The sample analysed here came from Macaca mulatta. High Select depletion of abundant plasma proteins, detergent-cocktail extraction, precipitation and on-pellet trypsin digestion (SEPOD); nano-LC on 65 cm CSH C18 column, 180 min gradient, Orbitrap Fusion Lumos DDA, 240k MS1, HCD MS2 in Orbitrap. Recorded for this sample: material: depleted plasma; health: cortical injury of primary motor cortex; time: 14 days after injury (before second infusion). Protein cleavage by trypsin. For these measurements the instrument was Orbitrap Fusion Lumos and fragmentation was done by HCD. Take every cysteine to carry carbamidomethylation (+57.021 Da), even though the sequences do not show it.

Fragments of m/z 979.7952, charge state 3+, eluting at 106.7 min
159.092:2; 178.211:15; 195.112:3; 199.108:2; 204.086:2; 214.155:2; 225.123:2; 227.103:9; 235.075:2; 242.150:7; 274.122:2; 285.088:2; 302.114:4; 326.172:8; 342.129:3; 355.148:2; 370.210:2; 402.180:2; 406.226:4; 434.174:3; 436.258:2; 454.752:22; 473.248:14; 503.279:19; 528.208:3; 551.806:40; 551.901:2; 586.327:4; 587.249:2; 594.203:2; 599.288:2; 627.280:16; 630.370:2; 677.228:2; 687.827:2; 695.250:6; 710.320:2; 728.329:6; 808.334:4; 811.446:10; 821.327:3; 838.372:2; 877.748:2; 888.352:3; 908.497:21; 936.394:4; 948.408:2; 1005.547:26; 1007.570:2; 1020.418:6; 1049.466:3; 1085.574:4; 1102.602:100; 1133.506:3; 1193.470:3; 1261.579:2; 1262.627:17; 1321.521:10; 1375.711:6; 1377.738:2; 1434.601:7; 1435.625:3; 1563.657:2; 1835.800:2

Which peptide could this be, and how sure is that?
WDPEVTCSM(+15.99)AQIQLCPPPPQIPNSR
Certainty: high, 99%

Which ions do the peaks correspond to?
1102.602 [y10] | 551.806 [y10++] | 1005.547 [y9] | 454.752 [y8++] | 908.497 [y8] | 503.279 [y9++] | 1262.627 [y11] | 627.280 [b5] | 473.248 [y4] | 811.446 [y7] | 1321.521 [b11] | 227.103 [internal-PE] | 326.172 [internal-PEV] | 242.150 [internal-QI] | 1434.601 [b12] | 1375.711 [y12] | 728.329 [b6] | 1085.574 [y10-NH3] | 586.327 [y5] | 406.226 [y7++] | 302.114 [b2] | 1193.470 [b10] | 195.112 [internal-PP] | 342.129 [internal-DPE] | 434.174 [internal-SM(+15.99)AQ] | 528.208 [b4] | 888.352 [b7] | 214.155 [internal-QI-CO] | 710.320 [b6-H2O] | 274.122 [a2] | 370.210 [internal-QIQ] | 159.092 [imm W] | 235.075 [internal-SM(+15.99)] | 1835.800 [b15] | 402.180 [internal-QLC] | 436.258 [internal-PPQI] | 599.288 [a5] | 587.249 [internal-PEVTC] | 199.108 [internal-PE-CO]

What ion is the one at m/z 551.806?
That peak, m/z 551.806, is y10++: the last 10 residues (PPPPQIPNSR), charge 2+.

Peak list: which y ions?
y4, y5, y7, y8, y9, y10, y11 and y12.

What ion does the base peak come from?
mz=1102.602; ion=y10; description=the last 10 residues (PPPPQIPNSR), charge 1+

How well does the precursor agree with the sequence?
The calculated value is m/z 979.7946, and the resulting error is +0.6 ppm.